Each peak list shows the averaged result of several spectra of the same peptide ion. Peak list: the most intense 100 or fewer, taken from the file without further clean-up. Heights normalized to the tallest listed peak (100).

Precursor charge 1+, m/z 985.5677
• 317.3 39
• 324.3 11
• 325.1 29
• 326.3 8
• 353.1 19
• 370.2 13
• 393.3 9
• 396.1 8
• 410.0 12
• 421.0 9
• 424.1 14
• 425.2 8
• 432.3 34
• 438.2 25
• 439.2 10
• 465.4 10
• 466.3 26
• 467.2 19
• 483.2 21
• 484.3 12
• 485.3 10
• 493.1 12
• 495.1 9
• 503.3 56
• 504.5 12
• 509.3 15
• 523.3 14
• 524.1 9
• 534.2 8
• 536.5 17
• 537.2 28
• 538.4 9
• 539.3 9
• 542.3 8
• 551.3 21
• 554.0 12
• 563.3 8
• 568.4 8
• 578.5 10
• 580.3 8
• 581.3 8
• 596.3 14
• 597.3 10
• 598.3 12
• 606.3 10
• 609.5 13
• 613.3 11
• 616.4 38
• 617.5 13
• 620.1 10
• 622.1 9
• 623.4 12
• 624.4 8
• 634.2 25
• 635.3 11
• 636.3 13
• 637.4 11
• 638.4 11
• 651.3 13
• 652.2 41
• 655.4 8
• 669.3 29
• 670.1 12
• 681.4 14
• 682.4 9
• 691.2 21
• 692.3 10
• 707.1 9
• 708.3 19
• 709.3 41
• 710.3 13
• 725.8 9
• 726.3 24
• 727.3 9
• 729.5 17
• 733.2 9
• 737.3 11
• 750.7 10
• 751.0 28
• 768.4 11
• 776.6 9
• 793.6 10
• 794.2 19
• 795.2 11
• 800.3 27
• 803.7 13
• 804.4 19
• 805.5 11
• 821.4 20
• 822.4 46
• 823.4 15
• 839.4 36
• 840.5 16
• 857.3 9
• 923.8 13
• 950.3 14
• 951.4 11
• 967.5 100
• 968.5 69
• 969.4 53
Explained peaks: 317.3 is y3 | 370.2 is b4 | 432.3 is y4 | 483.2 is b5 | 503.3 is y5 | 616.4 is y6 | 617.5 is y6 isotope | 651.3 is b7-H2O | 669.3 is b7 | 708.3 is b8-H2O | 726.3 is b8 | 727.3 is b8 isotope | 821.4 is b9-H2O | 822.4 is b9-NH3 | 823.4 is b9-NH3 isotope | 839.4 is b9 | 840.5 is b9 isotope | 967.5 is parent-H2O
Suggested sequence: ANALLADGLK (prob. 99%)
Modified residues: none; Chemical formula: C43H76N12O14; Calculated monoisotopic mass: 984.5604 Da; Intensity explained: 31%; Protein match: Phosphoglucomutase (pgm, P36938)

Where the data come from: The sample was obtained from Escherichia coli. Ion dissociation was performed by CID. Expect fragment mass errors of up to 0.5 m/z.